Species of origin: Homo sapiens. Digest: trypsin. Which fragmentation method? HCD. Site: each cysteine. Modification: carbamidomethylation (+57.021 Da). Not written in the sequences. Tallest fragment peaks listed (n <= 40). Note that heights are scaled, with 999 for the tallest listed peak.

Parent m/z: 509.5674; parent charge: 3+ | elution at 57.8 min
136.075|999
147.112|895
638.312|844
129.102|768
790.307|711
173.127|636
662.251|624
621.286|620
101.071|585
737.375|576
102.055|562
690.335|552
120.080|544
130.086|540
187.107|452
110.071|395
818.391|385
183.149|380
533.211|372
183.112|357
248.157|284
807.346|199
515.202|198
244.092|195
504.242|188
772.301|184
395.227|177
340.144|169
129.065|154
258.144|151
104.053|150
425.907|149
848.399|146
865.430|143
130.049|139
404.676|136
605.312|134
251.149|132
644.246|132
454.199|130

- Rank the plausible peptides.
    ERCSEQVQDFTK (99%)

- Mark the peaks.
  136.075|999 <?>
147.112|895 <y1>
638.312|844 <y5>
129.102|768 <y1-H2O>
790.307|711 <b6>
173.127|636 <?>
662.251|624 <b5>
621.286|620 <y10^2+>
101.071|585 <Q immonium>
737.375|576 <y6>
102.055|562 <a1>
690.335|552 <?>
120.080|544 <F immonium>
130.086|540 <y1-NH3>
187.107|452 <?>
110.071|395 <?>
818.391|385 <?>
183.149|380 <?>
533.211|372 <b4>
183.112|357 <?>
248.157|284 <y2>
807.346|199 <?>
515.202|198 <b4-H2O>
244.092|195 <QD internal>
504.242|188 <?>
772.301|184 <b6-H2O>
395.227|177 <y3>
340.144|169 <?>
129.065|154 <?>
258.144|151 <?>
104.053|150 <?>
425.907|149 <?>
848.399|146 <y7-NH3>
865.430|143 <y7>
130.049|139 <?>
404.676|136 <?>
605.312|134 <?>
251.149|132 <?>
644.246|132 <b5-H2O>
454.199|130 <?>

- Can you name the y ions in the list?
  y1, y2, y3, y5, y6, y7 and y10.

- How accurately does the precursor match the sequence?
  A theoretical m/z of 509.5683 puts the error at -1.8 ppm.

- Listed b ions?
  b4, b5 and b6.